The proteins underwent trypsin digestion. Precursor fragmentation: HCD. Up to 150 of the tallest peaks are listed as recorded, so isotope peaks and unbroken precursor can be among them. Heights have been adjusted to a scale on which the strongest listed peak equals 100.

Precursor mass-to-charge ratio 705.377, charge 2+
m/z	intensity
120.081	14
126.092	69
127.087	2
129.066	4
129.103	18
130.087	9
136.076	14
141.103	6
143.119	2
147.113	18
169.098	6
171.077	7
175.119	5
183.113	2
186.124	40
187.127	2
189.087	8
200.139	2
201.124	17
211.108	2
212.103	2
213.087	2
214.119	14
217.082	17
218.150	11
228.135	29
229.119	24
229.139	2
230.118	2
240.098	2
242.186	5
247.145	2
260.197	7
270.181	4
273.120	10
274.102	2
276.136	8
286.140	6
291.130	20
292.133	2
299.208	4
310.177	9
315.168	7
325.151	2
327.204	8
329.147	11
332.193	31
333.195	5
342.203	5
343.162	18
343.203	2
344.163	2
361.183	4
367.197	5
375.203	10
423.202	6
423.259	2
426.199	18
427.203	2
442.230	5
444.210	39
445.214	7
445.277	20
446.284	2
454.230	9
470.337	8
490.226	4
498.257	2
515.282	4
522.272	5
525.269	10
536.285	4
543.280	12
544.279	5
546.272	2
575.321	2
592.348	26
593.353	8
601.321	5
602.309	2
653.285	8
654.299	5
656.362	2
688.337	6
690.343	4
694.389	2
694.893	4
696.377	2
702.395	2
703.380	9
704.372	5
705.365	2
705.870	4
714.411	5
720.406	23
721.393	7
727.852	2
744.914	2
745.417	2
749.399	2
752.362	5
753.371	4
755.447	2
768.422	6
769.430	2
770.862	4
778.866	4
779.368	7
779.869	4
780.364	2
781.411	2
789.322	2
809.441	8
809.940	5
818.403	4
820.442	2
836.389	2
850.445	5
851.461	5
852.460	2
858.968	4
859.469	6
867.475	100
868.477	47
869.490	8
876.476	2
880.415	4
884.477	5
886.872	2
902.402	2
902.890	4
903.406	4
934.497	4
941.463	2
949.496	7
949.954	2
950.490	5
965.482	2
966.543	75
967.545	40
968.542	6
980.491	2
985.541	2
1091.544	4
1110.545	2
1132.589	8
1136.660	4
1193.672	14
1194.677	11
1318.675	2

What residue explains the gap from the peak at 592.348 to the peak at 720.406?
For a gap of 128.058, the match is glutamine (Q), with residue mass 128.059.

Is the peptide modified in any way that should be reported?
Yes, this peptide carries acetylation on K4.

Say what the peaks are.
* 867.475 = y7
* 966.543 = y8
* 126.092 = imm(K(ac)-NH3)
* 868.477 = y7 13C
* 967.545 = y8 13C
* 444.210 = b4
* 332.193 = y3
* 228.135 = GK(+42.01) internal
* 592.348 = y5
* 720.406 = y6
* 445.277 = y4
* 129.103 = y1-H2O
* 426.199 = b4-H2O
* 147.113 = y1
* 343.162 = DGK(+42.01) internal
* 201.124 = y2-NH3
* 217.082 = b2
* 120.081 = imm(F)
* 1193.672 = y10
* 543.280 = b5
* 1194.677 = y10 13C
* 218.150 = y2
* 525.269 = b5-H2O
* 375.203 = VFQ internal
* 703.380 = y6-NH3
* 130.087 = y1-NH3
* 593.353 = y5 13C
* 327.204 = GK(+42.01)V internal
* 189.087 = a2
* 276.136 = FQ internal
* 315.168 = y3-NH3
* 445.214 = b4 13C
* 968.542 = y8 13C2
* 423.202 = FQF internal
* 522.272 = VFQF internal
* 242.186 = K(+42.01)V-CO internal
* 333.195 = y3 13C
* 850.445 = y7-NH3
* 442.230 = DGK(+42.01)V internal
* 544.279 = b5 13C
* 515.282 = a5
* 690.343 = b6
* 270.181 = K(+42.01)V internal
* 818.403 = b7
* 536.285 = FQFL internal
* 575.321 = y5-NH3
* 446.284 = y4 13C
* 274.102 = b3
* 427.203 = b4-H2O 13C
* 200.139 = y2-H2O
* 229.139 = GK(+42.01) internal 13C
* 965.482 = b8
* 247.145 = VF internal
* 143.119 = imm(K(ac))
* 344.163 = DGK(+42.01) internal 13C
* 696.377 = parent-H2O 2+

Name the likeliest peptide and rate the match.
TDGK(+42.01)VFQFLNAK
Match confidence: 0.95

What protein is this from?
Large ribosomal subunit protein eL24 (RPL24, P83731), residues 24 to 35.

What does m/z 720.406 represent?
m/z 720.406 is due to y6, that is, the last 6 residues (QFLNAK), charge 1+.

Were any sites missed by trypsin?
None were missed.

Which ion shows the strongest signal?
The peak at m/z 867.475 is the ion y7, which here means the last 7 residues (FQFLNAK), charge 1+.